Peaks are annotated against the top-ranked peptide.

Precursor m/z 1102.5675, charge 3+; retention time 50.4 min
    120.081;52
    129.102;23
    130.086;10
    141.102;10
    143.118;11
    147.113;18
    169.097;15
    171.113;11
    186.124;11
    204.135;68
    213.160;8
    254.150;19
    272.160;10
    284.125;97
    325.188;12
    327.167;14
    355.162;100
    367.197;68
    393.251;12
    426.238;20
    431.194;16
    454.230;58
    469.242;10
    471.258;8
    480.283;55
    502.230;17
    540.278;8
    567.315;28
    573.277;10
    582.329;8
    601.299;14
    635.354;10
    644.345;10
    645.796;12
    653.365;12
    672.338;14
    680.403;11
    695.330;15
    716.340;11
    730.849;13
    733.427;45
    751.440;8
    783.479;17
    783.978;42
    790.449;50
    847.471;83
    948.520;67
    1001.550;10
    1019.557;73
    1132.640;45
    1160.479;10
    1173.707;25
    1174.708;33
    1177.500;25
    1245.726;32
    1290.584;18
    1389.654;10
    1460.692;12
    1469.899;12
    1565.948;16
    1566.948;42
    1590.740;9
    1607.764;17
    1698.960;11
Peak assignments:
m/z 120.081: imm. F
m/z 129.102: y1-H2O+
m/z 130.086: y1-NH3+
m/z 141.102: internal PA-CO
m/z 143.118: a2+
m/z 147.113: y1+
m/z 169.097: internal PA
m/z 171.113: b2+
m/z 186.124: y2-H2O+
m/z 204.135: y2+
m/z 213.160: internal IV
m/z 254.150: b3-H2O+
m/z 272.160: b3+
m/z 284.125: internal PAD
m/z 325.188: b4-H2O+
m/z 355.162: internal PADA
m/z 367.197: y3+
m/z 431.194: internal FPAD
m/z 454.230: b5-NH3+
m/z 471.258: b5+
m/z 480.283: y4+
m/z 567.315: internal PADAVI
m/z 716.340: b7+
m/z 733.427: y7+
m/z 790.449: y8+
m/z 847.471: y9+
m/z 948.520: y10+
m/z 1001.550: y11-H2O+
m/z 1019.557: y11+
m/z 1132.640: y12+
m/z 1160.479: b11-NH3+
m/z 1177.500: b11+
m/z 1245.726: y13+
m/z 1290.584: b12+
m/z 1389.654: b13+
m/z 1460.692: b14+
m/z 1590.740: b15-NH3+
m/z 1607.764: b15+
m/z 1698.960: y18+
Peptide candidates:
* GITAQNMNSMEIVAFPADAVILATGGPGVIYGK: 0.99
Modified residues: none
Calculated mass: 3304.6836 Da
Precursor mass error: -0.9 ppm
Backbone bonds with an ion: 20 of 32
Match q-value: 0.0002
Neutral mass: 3304.681 Da
Order taken from the database: G1-I2, A4-Q5, N6-M7, N8-E11, P16-V20, P27-V29

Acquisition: Digestion: trypsin. Which instrument and fragmentation? Q Exactive HF and HCD.